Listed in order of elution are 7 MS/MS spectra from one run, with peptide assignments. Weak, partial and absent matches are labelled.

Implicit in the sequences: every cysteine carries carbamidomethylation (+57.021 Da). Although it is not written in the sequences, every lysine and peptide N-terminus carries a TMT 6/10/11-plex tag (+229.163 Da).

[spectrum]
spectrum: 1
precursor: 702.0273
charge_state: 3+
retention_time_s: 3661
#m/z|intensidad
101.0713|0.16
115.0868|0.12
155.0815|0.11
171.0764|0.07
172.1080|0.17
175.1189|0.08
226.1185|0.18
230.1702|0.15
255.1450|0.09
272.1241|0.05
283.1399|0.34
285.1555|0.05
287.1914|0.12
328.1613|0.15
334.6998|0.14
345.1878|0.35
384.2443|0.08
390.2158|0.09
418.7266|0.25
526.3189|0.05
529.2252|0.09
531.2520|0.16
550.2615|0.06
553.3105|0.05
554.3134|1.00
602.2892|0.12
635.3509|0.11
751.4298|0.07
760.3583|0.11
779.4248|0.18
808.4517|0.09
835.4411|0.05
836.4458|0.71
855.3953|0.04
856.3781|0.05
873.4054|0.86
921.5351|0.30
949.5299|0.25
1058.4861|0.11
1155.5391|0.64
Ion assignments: 175.1189 [y1 +R], 345.1878 [y3 +P[Oxidation]G], 531.2520 [y5 +GE], 602.2892 [y6 +A], 760.3583 [y8 +GT], 873.4054 [y9 +P[Oxidation]], 1058.4861 [y11 +GQ], 1155.5391 [y12 +P], 287.1914 [b1 +G], 384.2443 [b2 +P], 554.3134 [b4 +P[Oxidation]G], 779.4248 [b6 +PQ], 836.4458 [b7 +G], 949.5299 [b8 +L], 328.1613 [y3-NH3], 855.3953 [y9-H2O], 856.3781 [y9-NH3], 526.3189 [a4], 751.4298 [a6], 808.4517 [a7], 921.5351 [a8], 155.0815 [int GP], 171.0764 [int P[Oxidation]G], 226.1185 [int PQ], 272.1241 [int P[Oxidation]GT], 283.1399 [int GPQ], 529.2252 [int P[Oxidation]GTAGE], 550.2615 [int PP[Oxidation]GPQG], 101.0713 [Q immonium], 230.1702 [intact tag]
Potential peptides: {"GPP[Oxidation]GPQGLPGQP[Oxidation]GTAGEP[Oxidation]GR": 0.75, "anything else": 0.25}

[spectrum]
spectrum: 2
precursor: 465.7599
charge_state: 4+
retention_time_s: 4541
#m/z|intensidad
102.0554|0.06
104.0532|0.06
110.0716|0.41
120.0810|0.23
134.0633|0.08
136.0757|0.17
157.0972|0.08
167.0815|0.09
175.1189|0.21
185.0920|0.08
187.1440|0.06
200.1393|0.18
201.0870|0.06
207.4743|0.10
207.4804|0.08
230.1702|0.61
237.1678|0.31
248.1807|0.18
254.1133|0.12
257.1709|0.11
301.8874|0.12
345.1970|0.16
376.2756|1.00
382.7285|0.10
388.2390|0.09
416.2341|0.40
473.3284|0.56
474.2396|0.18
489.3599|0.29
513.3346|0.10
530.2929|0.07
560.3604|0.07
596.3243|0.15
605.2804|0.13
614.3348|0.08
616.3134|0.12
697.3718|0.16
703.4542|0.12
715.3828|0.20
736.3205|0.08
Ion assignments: 376.2756 [y1 +K], 473.3284 [y2 +P], 237.1678 [y2^2+], 560.3604 [y3 +S], 345.1970 [b1 +D], 416.2341 [b2 +A], 614.3348 [b4 +PT], 715.3828 [b5 +T], 596.3243 [b4-H2O], 697.3718 [b5-H2O], 388.2390 [a2], 157.0972 [int SP-CO], 167.0815 [int SP-H2O], 185.0920 [int SP], 201.0870 [int AE], 102.0554 [E immonium], 230.1702 [intact tag]
Potential peptides: {"DAPTTLAESPSSPK isolated at M+1": 0.99}
PTMs: only the fixed ones
Protein match: Nascent polypeptide-associated complex subunit alpha, muscle-specific form (Naca, P70670)
Order not fixed by the main ion series: P3-T4, L6-S11

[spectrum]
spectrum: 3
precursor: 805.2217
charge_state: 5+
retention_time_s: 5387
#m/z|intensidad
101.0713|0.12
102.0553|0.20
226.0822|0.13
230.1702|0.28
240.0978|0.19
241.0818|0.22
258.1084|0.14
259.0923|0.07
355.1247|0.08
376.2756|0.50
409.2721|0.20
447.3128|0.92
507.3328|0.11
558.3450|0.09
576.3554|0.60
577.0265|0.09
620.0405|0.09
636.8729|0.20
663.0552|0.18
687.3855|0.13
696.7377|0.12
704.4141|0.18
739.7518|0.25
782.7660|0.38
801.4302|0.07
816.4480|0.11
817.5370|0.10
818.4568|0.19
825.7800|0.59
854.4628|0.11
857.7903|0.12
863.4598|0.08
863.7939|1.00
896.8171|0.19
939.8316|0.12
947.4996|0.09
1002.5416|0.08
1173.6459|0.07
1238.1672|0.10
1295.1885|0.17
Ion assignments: 376.2756 [y1 +K], 447.3128 [y2 +A], 576.3554 [y3 +E], 704.4141 [y4 +Q], 818.4568 [y5 +N], 947.4996 [y6 +E], 817.5370 [b3 +MKV], 409.2721 [b3^2+], 507.3328 [b5^2+ +PV], 636.8729 [b8^2+ +SGD], 577.0265 [b10^3+ +VK], 620.0405 [b11^3+ +E], 663.0552 [b12^3+ +E], 696.7377 [b13^3+ +T], 739.7518 [b14^3+ +E], 1173.6459 [b15^2+ +E], 782.7660 [b15^3+], 1238.1672 [b16^2+ +E], 825.7800 [b16^3+], 1295.1885 [b17^2+ +N], 863.7939 [b17^3+], 896.8171 [b18^3+ +V], 939.8316 [b19^3+ +E], 558.3450 [y3-H2O], 687.3855 [y4-NH3], 240.0978 [int EQ-H2O], 241.0818 [int EE-H2O], 258.1084 [int EQ], 259.0923 [int EE], 101.0713 [Q immonium], 102.0553 [E immonium], 230.1702 [intact tag]
Potential peptides: {"MKVPVSGDVKEETEEENVEQEENQEAK isolated at M+1": 0.98}
PTMs: only the fixed ones
Protein match: Nebulette (Nebl, Q0II04)
Order not fixed by the main ion series: M1-V3, P4-V5, S6-D8, V9-K10, Q20-E21

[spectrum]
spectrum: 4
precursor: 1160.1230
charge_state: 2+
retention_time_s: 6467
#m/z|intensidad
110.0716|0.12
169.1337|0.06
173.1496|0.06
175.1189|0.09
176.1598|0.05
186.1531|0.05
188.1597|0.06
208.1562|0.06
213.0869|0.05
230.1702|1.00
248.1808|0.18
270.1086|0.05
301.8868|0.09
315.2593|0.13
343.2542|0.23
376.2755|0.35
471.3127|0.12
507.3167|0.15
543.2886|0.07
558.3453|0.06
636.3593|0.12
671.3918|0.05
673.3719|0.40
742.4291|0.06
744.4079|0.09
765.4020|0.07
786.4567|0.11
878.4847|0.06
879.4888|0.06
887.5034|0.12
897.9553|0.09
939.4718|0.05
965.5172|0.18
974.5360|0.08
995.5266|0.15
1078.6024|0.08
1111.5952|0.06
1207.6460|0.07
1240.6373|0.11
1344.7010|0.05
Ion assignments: 376.2755 [y1 +K], 507.3167 [y2 +M], 636.3593 [y3 +E], 765.4020 [y4 +E], 878.4847 [y5 +L], 965.5172 [y6 +S], 1078.6024 [y7 +I], 1207.6460 [y8 +E], 1344.7010 [y9 +H], 343.2542 [b1 +I], 471.3127 [b2 +Q], 558.3453 [b3 +S], 673.3719 [b4 +D], 786.4567 [b5 +L], 887.5034 [b6 +T], 974.5360 [b7 +S], 1111.5952 [b8 +H], 1240.6373 [b9 +E], 897.9553 [b14-NH3^2+], 315.2593 [a1], 110.0716 [H immonium], 230.1702 [intact tag], 879.4888 [y5 iso1]
Potential peptides: {"IQSDLTSHEISLEEMK isolated at M+1": 0.99}
PTMs: only the fixed ones
Protein match: Dystrophin (Dmd, P11531)
Order not fixed by the main ion series: none

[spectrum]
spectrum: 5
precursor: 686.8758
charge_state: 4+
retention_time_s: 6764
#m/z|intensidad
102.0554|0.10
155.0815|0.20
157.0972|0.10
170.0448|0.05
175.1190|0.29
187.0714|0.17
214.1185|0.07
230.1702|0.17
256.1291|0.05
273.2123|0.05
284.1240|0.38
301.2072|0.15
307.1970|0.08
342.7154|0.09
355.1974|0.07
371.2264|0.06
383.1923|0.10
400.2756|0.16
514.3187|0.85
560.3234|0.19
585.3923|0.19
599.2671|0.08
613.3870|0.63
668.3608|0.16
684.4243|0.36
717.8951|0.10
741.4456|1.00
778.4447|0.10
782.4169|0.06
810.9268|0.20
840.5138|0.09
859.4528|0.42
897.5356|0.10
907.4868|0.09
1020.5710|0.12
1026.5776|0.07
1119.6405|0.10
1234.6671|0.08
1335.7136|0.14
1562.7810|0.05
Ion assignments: 175.1190 [y1 +R], 778.4447 [y4 +MKD], 907.4868 [y5 +E], 1020.5710 [y6 +I], 1119.6405 [y7 +V], 560.3234 [y7^2+], 1234.6671 [y8 +D], 1335.7136 [y9 +T], 668.3608 [y9^2+], 717.8951 [y10^2+ +V], 782.4169 [y11^2+ +E], 810.9268 [y12^2+ +G], 859.4528 [y13^2+ +P], 301.2072 [b1 +A], 400.2756 [b2 +V], 514.3187 [b3 +N], 613.3870 [b4 +V], 684.4243 [b5 +A], 741.4456 [b6 +G], 840.5138 [b7 +V], 897.5356 [b8 +G], 1026.5776 [b9 +E], 273.2123 [a1], 585.3923 [a4], 155.0815 [int PG], 157.0972 [int GV], 187.0714 [int GE], 214.1185 [int VN], 284.1240 [int GEP], 383.1923 [int VGEP], 599.2671 [int PGEVTD], 102.0554 [E immonium], 230.1702 [intact tag]
Potential peptides: {"AVNVAGVGEPGEVTDVIEMKDR isolated at M+1": 0.99}
PTMs: only the fixed ones
Protein match: Titin (Ttn, A2ASS6)
Order not fixed by the main ion series: M19-D21

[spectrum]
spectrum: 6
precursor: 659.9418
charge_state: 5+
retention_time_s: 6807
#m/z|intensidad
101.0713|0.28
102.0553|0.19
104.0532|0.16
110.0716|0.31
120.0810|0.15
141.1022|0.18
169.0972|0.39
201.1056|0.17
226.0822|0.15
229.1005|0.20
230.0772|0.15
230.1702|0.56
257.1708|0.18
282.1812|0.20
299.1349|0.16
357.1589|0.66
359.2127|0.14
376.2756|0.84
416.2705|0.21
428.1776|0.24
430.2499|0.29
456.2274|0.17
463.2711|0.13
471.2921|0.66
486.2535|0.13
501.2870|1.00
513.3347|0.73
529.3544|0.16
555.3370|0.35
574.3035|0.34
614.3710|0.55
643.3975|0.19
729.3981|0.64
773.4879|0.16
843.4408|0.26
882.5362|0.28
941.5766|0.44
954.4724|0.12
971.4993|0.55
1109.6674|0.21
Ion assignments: 376.2756 [y1 +K], 513.3347 [y2 +H], 257.1708 [y2^2+], 773.4879 [y4 +LF], 282.1812 [y5^3+ +A], 941.5766 [y6 +P], 471.2921 [y6^2+], 1109.6674 [y8 +PA], 555.3370 [y8^2+], 359.2127 [b1 +E], 430.2499 [b2 +A], 501.2870 [b3 +A], 614.3710 [b4 +L], 729.3981 [b5 +N[Deamidated]], 843.4408 [b6 +N], 971.4993 [b7 +Q], 954.4724 [b7-NH3], 141.1022 [int PA-CO], 169.0972 [int PA], 201.1056 [int PM-CO], 229.1005 [int PM], 230.0772 [int N[Deamidated]N], 299.1349 [int PSN], 357.1589 [int QPM], 428.1776 [int EPSN], 456.2274 [int PMQV], 101.0713 [Q immonium], 102.0553 [E immonium], 104.0532 [M immonium], 110.0716 [H immonium], 120.0810 [F immonium], 230.1702 [intact tag]
Potential peptides: {"EAALN[Deamidated]NQPMQVMAEPSNEPAPALFHK isolated at M+2": 0.90}
PTMs: deamidation on N5
Protein match: Histone-lysine N-methyltransferase Smyd1 (Smyd1, P97443)
Order not fixed by the main ion series: P8-E18, P19-A20, L23-F24

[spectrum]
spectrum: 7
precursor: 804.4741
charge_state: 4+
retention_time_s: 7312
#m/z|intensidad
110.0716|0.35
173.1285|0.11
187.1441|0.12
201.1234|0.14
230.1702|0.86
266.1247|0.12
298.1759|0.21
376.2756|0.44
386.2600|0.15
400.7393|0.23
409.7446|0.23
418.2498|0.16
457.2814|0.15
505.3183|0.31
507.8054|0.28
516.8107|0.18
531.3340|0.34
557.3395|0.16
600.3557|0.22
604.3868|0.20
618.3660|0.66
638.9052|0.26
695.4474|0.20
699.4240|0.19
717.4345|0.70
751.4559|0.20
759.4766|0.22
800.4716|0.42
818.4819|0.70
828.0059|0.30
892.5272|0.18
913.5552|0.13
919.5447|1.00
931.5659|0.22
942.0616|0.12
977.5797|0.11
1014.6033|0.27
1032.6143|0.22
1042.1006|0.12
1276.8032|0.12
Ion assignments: 376.2756 [y1 +K], 505.3183 [y2 +E], 604.3868 [y3 +V], 751.4559 [y4 +F], 919.5447 [y6 +PA], 1276.8032 [y7 +K], 638.9052 [y7^2+], 695.4474 [y8^2+ +I], 759.4766 [y9^2+ +Q], 828.0059 [y10^2+ +H], 892.5272 [y11^2+ +E], 942.0616 [y12^2+ +V], 977.5797 [y13^2+ +A], 1042.1006 [y14^2+ +E], 418.2498 [b2 +ST], 531.3340 [b3 +I], 618.3660 [b4 +S], 717.4345 [b5 +V], 818.4819 [b6 +T], 931.5659 [b7 +L], 1032.6143 [b8 +T], 600.3557 [b4-H2O], 699.4240 [b5-H2O], 800.4716 [b6-H2O], 913.5552 [b7-H2O], 1014.6033 [b8-H2O], 173.1285 [int IS-CO], 201.1234 [int IS], 266.1247 [int HQ], 110.0716 [H immonium], 230.1702 [intact tag]
Potential peptides: {"STISVTLTVEAVEHQIKPAFVEK isolated at M+1": 0.99}
PTMs: only the fixed ones
Protein match: Titin (Ttn, A2ASS6)
Order not fixed by the main ion series: S1-T2, P18-A19

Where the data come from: The specimen is from Mus musculus. Conditions of this sample: material: heart; mixed conditions: sexes and strains or genotypes in one TMT set; fraction: 3. Digestion of the proteins employed trypsin. Fragment spectra were generated by HCD and measured on Q Exactive HF.